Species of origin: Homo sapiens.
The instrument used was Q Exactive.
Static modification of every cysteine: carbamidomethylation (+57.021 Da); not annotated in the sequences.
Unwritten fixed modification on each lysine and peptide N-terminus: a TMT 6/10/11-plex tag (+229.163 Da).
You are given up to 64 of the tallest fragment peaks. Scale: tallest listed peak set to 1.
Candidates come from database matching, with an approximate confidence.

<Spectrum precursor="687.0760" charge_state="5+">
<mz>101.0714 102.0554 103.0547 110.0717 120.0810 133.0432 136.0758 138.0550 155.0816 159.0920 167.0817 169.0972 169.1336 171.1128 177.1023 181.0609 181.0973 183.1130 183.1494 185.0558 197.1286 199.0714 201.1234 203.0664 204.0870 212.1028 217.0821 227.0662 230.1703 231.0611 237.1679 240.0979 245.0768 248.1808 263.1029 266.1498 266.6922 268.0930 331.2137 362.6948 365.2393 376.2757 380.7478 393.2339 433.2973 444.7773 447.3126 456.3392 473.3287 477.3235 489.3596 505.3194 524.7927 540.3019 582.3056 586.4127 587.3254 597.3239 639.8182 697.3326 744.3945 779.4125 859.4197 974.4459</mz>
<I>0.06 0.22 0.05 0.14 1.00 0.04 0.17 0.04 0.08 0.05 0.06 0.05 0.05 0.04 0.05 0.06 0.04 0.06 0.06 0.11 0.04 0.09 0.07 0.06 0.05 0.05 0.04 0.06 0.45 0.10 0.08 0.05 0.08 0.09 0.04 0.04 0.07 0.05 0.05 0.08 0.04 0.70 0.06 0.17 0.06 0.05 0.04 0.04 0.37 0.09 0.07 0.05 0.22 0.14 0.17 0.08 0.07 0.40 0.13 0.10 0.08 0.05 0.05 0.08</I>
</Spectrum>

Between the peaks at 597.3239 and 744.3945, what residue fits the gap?
The gap amounts to 147.0706; the matching residue is phenylalanine (F) at residue mass 147.0684.

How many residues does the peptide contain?
Its length is 23 residues.

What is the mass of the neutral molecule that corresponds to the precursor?
3430.344 Da, found by subtracting 1.00728 from the m/z and multiplying the difference by 5.

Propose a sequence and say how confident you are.
YFGFDDLS[+79.9663]ES[+79.9663]EDDEDDDCQVERK (confidence 99%)

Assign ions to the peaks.
120.0810 immonium F | 376.2757 y1 | 230.1703 whole tag | 597.3239 b3 | 102.0554 immonium E | 524.7927 y6++ | 136.0758 immonium Y | 582.3056 y7++ | 393.2339 b1 | 540.3019 b2 | 639.8182 y8++ | 697.3326 y9++ | 231.0611 int DD | 245.0768 int ED | 974.4459 b6 | 744.3945 b4 | 266.6922 y2++ | 227.0662 int ED-H2O | 380.7478 y4++ | 203.0664 int DD-CO | 101.0714 immonium Q | 444.7773 y5++ | 859.4197 b5 | 331.2137 y3++ | 217.0821 int ED-CO | 263.1029 int FD | 365.2393 a1 | 133.0432 immonium C(cam)